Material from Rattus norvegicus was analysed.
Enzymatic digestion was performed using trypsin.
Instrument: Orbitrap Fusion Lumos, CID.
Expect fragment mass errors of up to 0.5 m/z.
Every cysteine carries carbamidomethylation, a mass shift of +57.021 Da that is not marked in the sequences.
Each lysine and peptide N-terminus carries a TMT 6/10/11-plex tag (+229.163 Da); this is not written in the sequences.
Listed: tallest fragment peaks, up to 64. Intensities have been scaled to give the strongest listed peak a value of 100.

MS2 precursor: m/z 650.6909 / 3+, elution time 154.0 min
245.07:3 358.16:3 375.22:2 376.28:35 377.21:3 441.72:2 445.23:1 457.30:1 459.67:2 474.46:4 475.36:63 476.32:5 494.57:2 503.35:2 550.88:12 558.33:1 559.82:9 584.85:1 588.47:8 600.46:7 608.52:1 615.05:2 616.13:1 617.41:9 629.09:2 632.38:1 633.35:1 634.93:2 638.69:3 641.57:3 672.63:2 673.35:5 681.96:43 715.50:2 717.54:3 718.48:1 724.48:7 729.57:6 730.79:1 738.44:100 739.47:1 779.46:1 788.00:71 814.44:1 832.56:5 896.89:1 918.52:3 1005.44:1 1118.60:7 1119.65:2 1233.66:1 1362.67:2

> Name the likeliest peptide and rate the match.
1. ALENNM(ox)SLDEIVK, 0.99

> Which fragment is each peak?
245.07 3 unassigned
358.16 3 unassigned
375.22 2 unassigned
376.28 35 y1
377.21 3 y1 isotope
441.72 2 unassigned
445.23 1 unassigned
457.30 1 unassigned
459.67 2 b6(2+)
474.46 4 unassigned
475.36 63 y2
476.32 5 y2 isotope
494.57 2 unassigned
503.35 2 unassigned
550.88 12 b8-18(2+)
558.33 1 unassigned
559.82 9 b8(2+)
584.85 1 unassigned
588.47 8 y3
600.46 7 unassigned
608.52 1 unassigned
615.05 2 unassigned
616.13 1 unassigned
617.41 9 b9(2+)
629.09 2 unassigned
632.38 1 unassigned
633.35 1 unassigned
634.93 2 unassigned
638.69 3 unassigned
641.57 3 unassigned
672.63 2 unassigned
673.35 5 unassigned
681.96 43 b10(2+)
715.50 2 unassigned
717.54 3 y4
718.48 1 y4 isotope
724.48 7 unassigned
729.57 6 b11-18(2+)
730.79 1 unassigned
738.44 100 b11(2+)
739.47 1 unassigned
779.46 1 unassigned
788.00 71 b12(2+)
814.44 1 unassigned
832.56 5 y5
896.89 1 unassigned
918.52 3 b6
1005.44 1 unassigned
1118.60 7 b8
1119.65 2 b8 isotope
1233.66 1 b9
1362.67 2 b10

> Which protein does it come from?
Carbamoyl-phosphate synthase [ammonia], mitochondrial (Cps1, P07756), residues 857 to 869.

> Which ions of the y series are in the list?
y1, y2, y3, y4 and y5.

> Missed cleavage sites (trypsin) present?
None were missed.